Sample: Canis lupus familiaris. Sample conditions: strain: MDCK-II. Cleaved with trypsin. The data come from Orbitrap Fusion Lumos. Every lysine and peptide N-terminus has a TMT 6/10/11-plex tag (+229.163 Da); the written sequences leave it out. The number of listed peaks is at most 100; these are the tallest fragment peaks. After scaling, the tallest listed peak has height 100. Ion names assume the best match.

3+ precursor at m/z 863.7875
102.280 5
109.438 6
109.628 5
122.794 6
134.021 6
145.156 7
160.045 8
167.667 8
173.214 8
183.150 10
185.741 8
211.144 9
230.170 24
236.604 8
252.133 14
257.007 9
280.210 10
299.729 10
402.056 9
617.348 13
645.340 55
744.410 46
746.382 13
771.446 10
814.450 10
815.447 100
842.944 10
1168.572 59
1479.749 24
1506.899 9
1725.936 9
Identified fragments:
  183.150 internal PL-CO
  211.144 internal PL
  230.170 cleaved tag
  617.348 a4
  645.340 b4
  744.410 b5
  746.382 y7
  815.447 b6
  1168.572 y11
  1479.749 y14
Candidates, best first:
* GTQEVAPPTPLTPTSHTANTSPR [0.85]
Bonds covered: 6 of 22
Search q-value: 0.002